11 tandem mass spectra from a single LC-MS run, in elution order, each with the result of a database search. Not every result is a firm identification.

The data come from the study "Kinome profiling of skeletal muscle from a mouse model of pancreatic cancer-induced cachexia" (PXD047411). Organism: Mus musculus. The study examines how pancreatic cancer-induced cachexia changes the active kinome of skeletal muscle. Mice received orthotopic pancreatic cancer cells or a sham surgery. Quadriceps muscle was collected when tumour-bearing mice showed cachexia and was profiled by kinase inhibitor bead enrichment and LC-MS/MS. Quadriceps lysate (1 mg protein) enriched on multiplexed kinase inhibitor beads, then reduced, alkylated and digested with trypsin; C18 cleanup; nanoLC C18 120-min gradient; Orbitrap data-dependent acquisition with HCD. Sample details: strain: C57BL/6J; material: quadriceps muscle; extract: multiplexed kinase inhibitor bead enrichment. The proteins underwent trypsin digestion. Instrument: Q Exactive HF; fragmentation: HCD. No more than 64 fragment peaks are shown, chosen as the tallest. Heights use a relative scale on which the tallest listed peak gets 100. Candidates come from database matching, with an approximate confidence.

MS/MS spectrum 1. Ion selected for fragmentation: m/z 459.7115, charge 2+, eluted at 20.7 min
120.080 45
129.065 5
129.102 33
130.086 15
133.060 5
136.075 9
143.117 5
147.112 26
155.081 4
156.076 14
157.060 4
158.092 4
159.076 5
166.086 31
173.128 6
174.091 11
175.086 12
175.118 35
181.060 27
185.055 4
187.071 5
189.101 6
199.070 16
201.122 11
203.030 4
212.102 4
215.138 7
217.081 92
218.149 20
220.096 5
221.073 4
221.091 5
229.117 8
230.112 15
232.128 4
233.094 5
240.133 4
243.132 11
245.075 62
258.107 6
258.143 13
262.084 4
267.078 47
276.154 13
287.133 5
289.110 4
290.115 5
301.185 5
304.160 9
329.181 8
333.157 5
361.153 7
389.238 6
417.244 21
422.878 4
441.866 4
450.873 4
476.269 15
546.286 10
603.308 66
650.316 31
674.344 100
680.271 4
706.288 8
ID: DEAGEIER
How sure: firm
Calculated monoisotopic mass: 917.4090 Da
Precursor mass error: -0.6 ppm
Cleavages seen: 6 of 7
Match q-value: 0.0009
Precursor neutral mass: 917.408 Da
Matched peaks: 129.065 = int AG | 158.092 = y1-NH3 | 159.076 = int GE-CO | 175.118 = y1 | 187.071 = int GE | 215.138 = int EI-CO | 217.081 = a2 | 243.132 = int EI | 245.075 = b2 | 258.107 = int EAG | 287.133 = y2-NH3 | 304.160 = y2 | 417.244 = y3 | 546.286 = y4 | 603.308 = y5 | 674.344 = y6

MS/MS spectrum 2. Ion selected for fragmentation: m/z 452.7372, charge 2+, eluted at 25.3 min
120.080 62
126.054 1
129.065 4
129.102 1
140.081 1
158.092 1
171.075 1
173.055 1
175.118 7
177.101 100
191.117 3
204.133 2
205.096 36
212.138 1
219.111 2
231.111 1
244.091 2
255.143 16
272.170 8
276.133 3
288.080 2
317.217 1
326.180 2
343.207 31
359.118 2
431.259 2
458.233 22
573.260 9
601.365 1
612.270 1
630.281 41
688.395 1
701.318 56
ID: ESSGLNLGK
How sure: good
Calculated monoisotopic mass: 903.4662 Da
Precursor mass error: -7.0 ppm
Cleavages seen: 5 of 8
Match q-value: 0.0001
Precursor neutral mass: 903.460 Da
Matched peaks: 129.102 = y1-H2O | 204.133 = y2 | 317.217 = y3 | 431.259 = y4 | 601.365 = y6 | 688.395 = y7

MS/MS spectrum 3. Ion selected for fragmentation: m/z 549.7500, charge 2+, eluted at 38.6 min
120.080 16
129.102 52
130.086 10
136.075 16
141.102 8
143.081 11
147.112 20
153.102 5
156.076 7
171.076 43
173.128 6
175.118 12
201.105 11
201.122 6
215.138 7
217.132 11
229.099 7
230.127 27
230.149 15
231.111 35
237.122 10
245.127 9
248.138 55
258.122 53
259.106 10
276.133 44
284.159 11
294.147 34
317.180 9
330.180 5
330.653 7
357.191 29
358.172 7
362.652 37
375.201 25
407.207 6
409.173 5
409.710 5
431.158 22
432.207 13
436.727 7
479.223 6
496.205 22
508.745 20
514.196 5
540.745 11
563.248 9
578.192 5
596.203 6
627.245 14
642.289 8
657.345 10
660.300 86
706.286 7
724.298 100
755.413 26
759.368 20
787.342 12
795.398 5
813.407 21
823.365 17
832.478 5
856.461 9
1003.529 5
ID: QFVPMSDM(+15.99)K
How sure: firm
Calculated monoisotopic mass: 1097.4886 Da
Precursor mass error: -2.8 ppm
Cleavages seen: 7 of 8
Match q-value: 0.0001
Precursor neutral mass: 1097.485 Da
Matched peaks: 120.080 = Imm-F | 129.102 = y1-H2O | 130.086 = y1-NH3 | 147.112 = y1 | 201.105 = int PM-CO | 229.099 = int PM | 230.149 = y2-CH4SO | 248.138 = a2 | 258.122 = b2-H2O | 259.106 = b2-NH3 | 276.133 = b2 | 294.147 = y2 | 330.653 = y6-CH4SO²⁺ | 357.191 = b3-H2O | 358.172 = b3-NH3 | 362.652 = y6²⁺ | 375.201 = b3 | 409.173 = y3 | 431.158 = int PMSD | 432.207 = y4-CH4SO | 496.205 = y4 | 540.745 = prec-H2O²⁺ | 563.248 = y5-CH4SO | 578.192 = int PMSDM(+15.99) | 627.245 = y5 | 660.300 = y6-CH4SO | 706.286 = y6-H2O | 724.298 = y6 | 759.368 = y7-CH4SO | 787.342 = b7-H2O | 823.365 = y7

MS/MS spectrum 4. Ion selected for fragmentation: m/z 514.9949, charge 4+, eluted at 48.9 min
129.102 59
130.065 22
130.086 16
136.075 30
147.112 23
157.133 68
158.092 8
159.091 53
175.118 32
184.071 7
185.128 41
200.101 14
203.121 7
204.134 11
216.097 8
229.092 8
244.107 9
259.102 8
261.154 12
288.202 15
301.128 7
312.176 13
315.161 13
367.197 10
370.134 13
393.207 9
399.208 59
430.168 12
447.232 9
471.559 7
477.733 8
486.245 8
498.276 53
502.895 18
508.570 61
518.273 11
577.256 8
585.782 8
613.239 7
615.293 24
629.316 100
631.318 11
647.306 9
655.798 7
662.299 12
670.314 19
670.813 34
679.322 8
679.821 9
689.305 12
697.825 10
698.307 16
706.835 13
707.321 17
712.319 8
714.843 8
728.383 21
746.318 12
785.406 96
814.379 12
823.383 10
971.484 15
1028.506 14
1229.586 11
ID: NNAITMNHHLYTEAWNK
How sure: good
Calculated monoisotopic mass: 2055.9585 Da
Precursor mass error: -3.9 ppm
Cleavages seen: 7 of 16
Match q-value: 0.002
Precursor neutral mass: 2055.950 Da
Matched peaks: 129.102 = y1-H2O | 130.086 = y1-NH3 | 136.075 = Imm-Y | 147.112 = y1 | 159.091 = Imm-W | 229.092 = b2 | 261.154 = y2 | 447.232 = y3 | 471.559 = y11³⁺ | 518.273 = y4 | 647.306 = y5 | 697.825 = y11-H2O²⁺ | 706.835 = y11²⁺
Another precursor seems to contribute: LAQSNGWGVMVSHR/3 at m/z 514.59, with 175.118 = y1 | 185.128 = b2 | 312.176 = y2 | 399.208 = y3 | 498.276 = y4 | 629.316 = y5 | 728.383 = y6 | 785.406 = y7 | 814.379 = b8 | 971.484 = y8 | 1028.506 = y9

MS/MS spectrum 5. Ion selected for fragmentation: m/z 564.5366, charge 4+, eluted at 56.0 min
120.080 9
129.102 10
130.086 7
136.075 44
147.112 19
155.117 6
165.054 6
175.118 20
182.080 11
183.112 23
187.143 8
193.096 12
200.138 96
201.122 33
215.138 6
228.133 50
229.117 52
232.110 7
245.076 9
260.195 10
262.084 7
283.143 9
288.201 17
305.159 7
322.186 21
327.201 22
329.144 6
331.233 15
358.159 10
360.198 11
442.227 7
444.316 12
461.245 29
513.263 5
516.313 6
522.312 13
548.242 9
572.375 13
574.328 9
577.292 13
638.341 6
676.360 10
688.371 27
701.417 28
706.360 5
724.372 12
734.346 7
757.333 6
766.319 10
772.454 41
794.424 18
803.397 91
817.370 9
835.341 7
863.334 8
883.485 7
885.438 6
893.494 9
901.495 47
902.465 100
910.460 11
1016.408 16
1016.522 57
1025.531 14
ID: EIRPGGNYTITC(+57.02)VGNTPHLR
How sure: good
Calculated monoisotopic mass: 2254.1277 Da
Precursor mass error: -4.6 ppm
Cleavages seen: 6 of 19
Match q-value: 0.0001
Precursor neutral mass: 2254.117 Da
Matched peaks: 136.075 = Imm-Y | 175.118 = y1 | 215.138 = a2 | 288.201 = y2 | 360.198 = y6-H2O²⁺ | 522.312 = y4 | 706.360 = b7-H2O | 724.372 = b7 | 794.424 = y7 | 893.494 = y8
Another precursor seems to contribute: LDEAEQLALK/2 at m/z 565.30, with 147.112 = y1 | 229.117 = b2 | 260.195 = y2 | 331.233 = y3 | 358.159 = b3 | 444.316 = y4 | 572.375 = y5 | 701.417 = y6 | 772.454 = y7 | 901.495 = y8 | 1016.522 = y9

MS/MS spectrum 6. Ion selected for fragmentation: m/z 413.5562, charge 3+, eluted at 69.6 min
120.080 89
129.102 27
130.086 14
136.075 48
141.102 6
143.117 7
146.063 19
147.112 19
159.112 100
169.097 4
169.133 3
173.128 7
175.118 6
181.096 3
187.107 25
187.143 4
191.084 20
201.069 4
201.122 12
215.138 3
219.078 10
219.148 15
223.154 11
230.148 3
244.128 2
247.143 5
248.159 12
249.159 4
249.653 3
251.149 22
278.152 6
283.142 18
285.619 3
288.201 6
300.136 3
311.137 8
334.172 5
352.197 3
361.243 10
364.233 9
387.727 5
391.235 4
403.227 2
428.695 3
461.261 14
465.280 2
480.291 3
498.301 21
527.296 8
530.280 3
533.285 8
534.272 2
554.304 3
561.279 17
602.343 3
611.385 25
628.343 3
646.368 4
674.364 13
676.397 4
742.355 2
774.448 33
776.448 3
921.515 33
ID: MSVFYLHITK
How sure: firm
Calculated monoisotopic mass: 1237.6529 Da
Precursor mass error: -5.0 ppm
Cleavages seen: 8 of 9
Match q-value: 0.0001
Precursor neutral mass: 1237.647 Da
Matched peaks: 120.080 = Imm-F | 129.102 = y1-H2O | 130.086 = y1-NH3 | 136.075 = Imm-Y | 147.112 = y1 | 159.112 = int SV-CO | 169.097 = int SV-H2O | 187.107 = int SV | 187.143 = int IT-CO | 191.084 = a2 | 201.069 = b2-H2O | 215.138 = int IT | 219.078 = b2 | 219.148 = int VF-CO | 223.154 = int LH-CO | 230.148 = y2-H2O | 247.143 = int VF | 248.159 = y2 | 249.653 = y4²⁺ | 251.149 = int LH | 283.142 = int FY-CO | 300.136 = b3-H2O | 311.137 = int FY | 334.172 = int SVF | 352.197 = int HIT | 361.243 = y3 | 364.233 = int LHI | 387.727 = y6²⁺ | 461.261 = y7²⁺ | 465.280 = int LHIT | 480.291 = y4-H2O | 498.301 = y4 | 527.296 = int YLHI | 561.279 = int FYLH | 611.385 = y5 | 774.448 = y6 | 921.515 = y7

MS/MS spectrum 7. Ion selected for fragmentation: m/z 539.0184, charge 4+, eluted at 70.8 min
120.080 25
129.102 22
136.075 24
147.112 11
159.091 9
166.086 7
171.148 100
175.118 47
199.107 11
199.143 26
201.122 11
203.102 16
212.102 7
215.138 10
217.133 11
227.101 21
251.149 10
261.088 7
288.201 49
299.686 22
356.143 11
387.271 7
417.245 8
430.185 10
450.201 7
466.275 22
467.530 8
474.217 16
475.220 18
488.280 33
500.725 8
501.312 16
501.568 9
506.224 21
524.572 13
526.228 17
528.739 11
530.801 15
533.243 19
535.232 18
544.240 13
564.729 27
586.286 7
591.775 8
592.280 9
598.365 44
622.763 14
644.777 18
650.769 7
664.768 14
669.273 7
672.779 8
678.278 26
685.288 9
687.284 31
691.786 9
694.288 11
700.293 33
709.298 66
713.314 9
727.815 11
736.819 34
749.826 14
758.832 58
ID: HYFHQWTSLPEEPNVIR
How sure: firm
Calculated monoisotopic mass: 2152.0490 Da
Precursor mass error: -2.1 ppm
Cleavages seen: 9 of 16
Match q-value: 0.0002
Precursor neutral mass: 2152.044 Da
Matched peaks: 120.080 = Imm-F | 136.075 = Imm-Y | 159.091 = Imm-W | 175.118 = y1 | 288.201 = y2 | 299.686 = y5²⁺ | 356.143 = int PEE | 387.271 = y3 | 430.185 = b3-H2O | 450.201 = b6²⁺ | 500.725 = b7²⁺ | 501.312 = y4 | 535.232 = b8-H2O²⁺ | 544.240 = b8²⁺ | 591.775 = b9-H2O²⁺ | 592.280 = b9-H2O²⁺+i | 598.365 = y5 | 713.314 = b5

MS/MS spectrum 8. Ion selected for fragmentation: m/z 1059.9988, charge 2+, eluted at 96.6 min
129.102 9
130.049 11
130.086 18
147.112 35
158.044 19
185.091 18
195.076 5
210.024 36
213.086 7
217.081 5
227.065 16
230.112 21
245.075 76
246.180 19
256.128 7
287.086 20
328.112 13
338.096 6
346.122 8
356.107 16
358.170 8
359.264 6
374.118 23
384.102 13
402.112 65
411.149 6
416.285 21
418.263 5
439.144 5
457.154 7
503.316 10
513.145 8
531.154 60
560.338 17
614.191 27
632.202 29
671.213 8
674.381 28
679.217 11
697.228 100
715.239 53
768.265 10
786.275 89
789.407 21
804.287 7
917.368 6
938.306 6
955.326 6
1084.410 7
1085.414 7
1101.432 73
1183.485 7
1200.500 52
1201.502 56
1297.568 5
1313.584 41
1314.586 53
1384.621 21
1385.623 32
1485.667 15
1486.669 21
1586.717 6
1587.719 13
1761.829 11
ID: TQQPASEMANPEDVVFDLK
How sure: tentative
Precursor neutral mass: 2117.983 Da
Matched peaks: 129.102 = y1-H2O | 130.086 = y1-NH3 | 147.112 = y1 | 213.086 = b2-NH3 | 230.112 = b2 | 358.170 = b3 | 1761.829 = y16

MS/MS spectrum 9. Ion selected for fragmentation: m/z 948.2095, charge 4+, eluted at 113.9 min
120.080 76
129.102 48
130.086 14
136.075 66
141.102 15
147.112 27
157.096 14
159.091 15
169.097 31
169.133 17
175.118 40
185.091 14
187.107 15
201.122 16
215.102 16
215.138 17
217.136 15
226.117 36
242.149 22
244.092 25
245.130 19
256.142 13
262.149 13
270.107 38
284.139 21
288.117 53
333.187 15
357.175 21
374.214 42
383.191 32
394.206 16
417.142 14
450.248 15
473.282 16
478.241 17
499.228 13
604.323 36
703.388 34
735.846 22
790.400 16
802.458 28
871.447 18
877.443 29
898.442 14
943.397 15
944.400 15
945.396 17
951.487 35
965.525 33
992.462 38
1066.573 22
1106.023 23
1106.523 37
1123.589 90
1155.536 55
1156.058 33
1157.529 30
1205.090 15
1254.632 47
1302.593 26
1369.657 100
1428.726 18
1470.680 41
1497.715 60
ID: GVSSPVAGPAQPPPWPQPAPWSQPAFYDSSEQIASR
How sure: good
Calculated monoisotopic mass: 3788.8223 Da
Precursor mass error: -3.5 ppm
Cleavages seen: 12 of 35
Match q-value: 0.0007
Precursor neutral mass: 3788.809 Da
Matched peaks: 120.080 = Imm-F | 129.102 = a2 | 136.075 = Imm-Y | 157.096 = b2 | 159.091 = Imm-W | 175.118 = y1 | 226.117 = b3-H2O | 262.149 = y2 | 333.187 = y3 | 394.206 = int PAQP | 478.241 = int PPPW | 499.228 = int PWSQ | 735.846 = y13²⁺ | 790.400 = y7 | 877.443 = y8 | 951.487 = b11 | 992.462 = y9 | 1155.536 = y10 | 1302.593 = y11 | 1428.726 = b15 | 1470.680 = y13

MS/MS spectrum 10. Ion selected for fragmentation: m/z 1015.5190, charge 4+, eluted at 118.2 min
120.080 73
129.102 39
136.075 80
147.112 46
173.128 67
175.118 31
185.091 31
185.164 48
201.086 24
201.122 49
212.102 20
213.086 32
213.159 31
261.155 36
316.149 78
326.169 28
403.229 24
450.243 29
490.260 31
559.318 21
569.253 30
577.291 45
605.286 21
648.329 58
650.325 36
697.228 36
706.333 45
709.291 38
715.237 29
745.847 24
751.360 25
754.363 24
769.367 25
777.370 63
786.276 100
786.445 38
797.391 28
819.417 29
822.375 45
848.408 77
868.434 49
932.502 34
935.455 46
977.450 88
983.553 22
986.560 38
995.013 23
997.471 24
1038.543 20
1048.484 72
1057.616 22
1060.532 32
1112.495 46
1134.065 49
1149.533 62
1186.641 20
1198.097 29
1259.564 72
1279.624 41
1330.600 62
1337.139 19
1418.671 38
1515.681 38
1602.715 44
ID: DPLNETVVGLYQKSSVKTLAYLFSGAQTAEAEASSGGAAK
How sure: good
Calculated monoisotopic mass: 4058.0484 Da
Precursor mass error: -0.4 ppm
Cleavages seen: 16 of 39
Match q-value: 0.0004
Precursor neutral mass: 4058.047 Da
Matched peaks: 120.080 = Imm-F | 129.102 = y1-H2O | 136.075 = Imm-Y | 147.112 = y1 | 185.091 = a2 | 201.086 = int AE | 201.122 = y2-NH3 | 213.086 = b2 | 326.169 = b3 | 403.229 = y5 | 490.260 = y6 | 569.253 = b5 | 577.291 = y7 | 648.329 = y8 | 751.360 = b7-H2O | 769.367 = b7 | 777.370 = y9 | 848.408 = y10 | 868.434 = b8 | 977.450 = y11 | 1038.543 = b10 | 1048.484 = y12 | 1149.533 = y13
Another precursor seems to contribute: TVDLSGQAFDEAFAEFQR/2 at m/z 1015.97, with 175.118 = y1 | 316.149 = b3 | 450.243 = y3 | 650.325 = y5 | 797.391 = y6 | 997.471 = y8 | 1112.495 = y9 | 1259.564 = y10 | 1330.600 = y11 | 1515.681 = y13 | 1602.715 = y14

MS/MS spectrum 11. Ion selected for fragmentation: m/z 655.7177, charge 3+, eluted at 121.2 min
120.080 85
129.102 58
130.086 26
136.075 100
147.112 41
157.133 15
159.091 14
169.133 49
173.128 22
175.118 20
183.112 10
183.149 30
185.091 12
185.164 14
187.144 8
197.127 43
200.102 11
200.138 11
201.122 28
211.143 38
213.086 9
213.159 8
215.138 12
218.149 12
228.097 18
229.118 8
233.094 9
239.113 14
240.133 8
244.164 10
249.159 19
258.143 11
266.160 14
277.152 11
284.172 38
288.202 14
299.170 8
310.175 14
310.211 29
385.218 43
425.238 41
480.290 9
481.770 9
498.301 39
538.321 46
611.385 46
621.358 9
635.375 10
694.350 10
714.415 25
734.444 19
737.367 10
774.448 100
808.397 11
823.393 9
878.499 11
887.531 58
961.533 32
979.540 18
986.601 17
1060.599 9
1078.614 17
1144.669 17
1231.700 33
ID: LPVLDPVSGTVLYILTHK
How sure: good
Calculated monoisotopic mass: 1964.1346 Da
Precursor mass error: -1.7 ppm
Cleavages seen: 15 of 17
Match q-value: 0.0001
Precursor neutral mass: 1964.131 Da
Matched peaks: 129.102 = y1-H2O | 130.086 = y1-NH3 | 136.075 = Imm-Y | 147.112 = y1 | 169.133 = int PV-CO | 173.128 = int TV-CO | 183.112 = int TV-H2O | 183.149 = a2 | 185.091 = int DP-CO | 185.164 = int VL-CO | 187.144 = int LT-CO | 197.127 = int PV | 201.122 = int TV | 211.143 = b2 | 213.086 = int DP | 213.159 = int VL | 215.138 = int LT | 229.118 = int LD | 239.113 = int TH | 240.133 = int GTV-H2O | 249.159 = int LY-CO | 258.143 = int GTV | 266.160 = y2-H2O | 277.152 = int LY | 284.172 = y2 | 310.211 = b3 | 385.218 = y3 | 425.238 = int PVLD | 480.290 = y4-H2O | 498.301 = y4 | 538.321 = b5 | 611.385 = y5 | 621.358 = int PVLDPV | 635.375 = b6 | 714.415 = y13²⁺ | 734.444 = b7 | 774.448 = y6 | 878.499 = b9 | 887.531 = y7 | 961.533 = b10-H2O | 979.540 = b10 | 986.601 = y8 | 1060.599 = b11-H2O | 1078.614 = b11 | 1144.669 = y10 | 1231.700 = y11